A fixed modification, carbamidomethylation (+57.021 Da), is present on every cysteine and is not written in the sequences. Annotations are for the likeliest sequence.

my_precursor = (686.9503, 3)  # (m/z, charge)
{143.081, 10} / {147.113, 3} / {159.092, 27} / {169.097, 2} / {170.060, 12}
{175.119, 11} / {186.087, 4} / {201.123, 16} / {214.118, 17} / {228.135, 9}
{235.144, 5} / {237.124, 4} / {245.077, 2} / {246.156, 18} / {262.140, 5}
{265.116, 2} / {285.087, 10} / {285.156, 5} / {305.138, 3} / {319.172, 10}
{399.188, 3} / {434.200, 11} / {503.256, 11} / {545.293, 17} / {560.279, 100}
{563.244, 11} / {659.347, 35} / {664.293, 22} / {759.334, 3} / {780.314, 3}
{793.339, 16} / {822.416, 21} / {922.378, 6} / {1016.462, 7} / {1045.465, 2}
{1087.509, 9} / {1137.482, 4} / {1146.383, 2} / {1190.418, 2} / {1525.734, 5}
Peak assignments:
175.12: y1
319.17: y3
434.20: y4
563.24: y5
664.29: y6
793.34: y7
922.38: y8
1137.48: b10
201.12: a2
Peptide: DIPHEDVSDEEETEDGSR (high)
Modifications: none | Molecular formula: C81H123N23O40 | Mass error: -0.3 ppm | Intensity explained: 23% | Bonds covered: 7 of 17 | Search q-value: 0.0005 | Source protein: Daf-12-interacting protein 1 (din-1, G5EGK6) | Protein positions: 1393-1410 | Residues whose order the peaks leave open: D1-E10, G16-S17

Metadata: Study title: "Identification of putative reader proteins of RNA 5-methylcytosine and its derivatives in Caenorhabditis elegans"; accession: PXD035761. The sample is from Caenorhabditis elegans. Recorded for this sample: material: whole worm lysate, RNA bait pulldown; time: gravid adult; medium: NGM plates with E. coli HB101. Digestion of the proteins employed trypsin. The mass spectrometer was Q Exactive. The peak lists were processed by MaxQuant, which moves fragments of known charge to their 1+ m/z.